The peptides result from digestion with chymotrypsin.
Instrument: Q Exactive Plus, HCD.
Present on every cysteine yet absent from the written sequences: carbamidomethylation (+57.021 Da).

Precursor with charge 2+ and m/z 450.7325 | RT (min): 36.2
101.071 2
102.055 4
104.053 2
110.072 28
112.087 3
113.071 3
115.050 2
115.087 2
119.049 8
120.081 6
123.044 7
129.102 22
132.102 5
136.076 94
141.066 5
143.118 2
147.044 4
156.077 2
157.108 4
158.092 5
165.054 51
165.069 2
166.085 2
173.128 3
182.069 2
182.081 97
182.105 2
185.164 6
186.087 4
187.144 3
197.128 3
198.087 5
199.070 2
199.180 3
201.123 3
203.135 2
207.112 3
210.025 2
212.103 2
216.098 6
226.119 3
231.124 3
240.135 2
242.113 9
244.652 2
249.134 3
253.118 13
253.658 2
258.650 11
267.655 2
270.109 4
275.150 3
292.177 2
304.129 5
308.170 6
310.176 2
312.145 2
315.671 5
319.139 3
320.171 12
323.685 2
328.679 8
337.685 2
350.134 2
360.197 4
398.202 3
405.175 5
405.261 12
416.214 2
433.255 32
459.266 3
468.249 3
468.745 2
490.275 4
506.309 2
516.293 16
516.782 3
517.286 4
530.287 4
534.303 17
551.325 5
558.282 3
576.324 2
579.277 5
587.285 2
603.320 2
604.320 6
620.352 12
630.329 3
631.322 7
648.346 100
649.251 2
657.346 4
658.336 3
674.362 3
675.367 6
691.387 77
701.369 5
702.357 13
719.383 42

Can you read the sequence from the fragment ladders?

The precursor at m/z 450.7325, charge 2+, has a neutral mass of 899.450 Da.

The b ions, taken from the N-terminus, build up from a proton (1.007):
b2 320.171: +319.164 = a gap consistent with R + Y
b3 433.255: +113.084 = L/I
b4 534.303: +101.048 = T
b5 648.346: +114.043 = N
b6 719.383: +71.037 = A
Last b -> MH+ - H2O (whole peptide): 163.06 = Y

Reading, N- to C-terminus: [gap 319.164]LTNAY (unresolved stretches are given as masses). Mass does not tell L from I, so L stands for either.

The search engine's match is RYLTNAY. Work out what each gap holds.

319.164: RY, 319.164 by calculation
Total: 899.450 Da calculated, 899.450 Da from the precursor.

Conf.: almost certain, 99%
Fragment matches:
m/z 112.087: immonium R-NH3
m/z 136.076: immonium Y
m/z 158.092: int. NA-CO
m/z 182.081: y(1)+
m/z 186.087: int. NA
m/z 198.087: int. TN-H2O
m/z 216.098: int. TN
m/z 253.118: y(2)+
m/z 258.650: b(4)-H2O++
m/z 267.655: b(4)++
m/z 292.177: a(2)+
m/z 315.671: b(5)-H2O++
m/z 320.171: b(2)+
m/z 350.134: y(3)-NH3+
m/z 360.197: b(6)++
m/z 405.261: a(3)+
m/z 433.255: b(3)+
m/z 506.309: a(4)+
m/z 516.293: b(4)-H2O+
m/z 534.303: b(4)+
m/z 620.352: a(5)+
m/z 630.329: b(5)-H2O+
m/z 631.322: b(5)-NH3+
m/z 648.346: b(5)+
m/z 691.387: a(6)+
m/z 701.369: b(6)-H2O+
m/z 702.357: b(6)-NH3+
m/z 719.383: b(6)+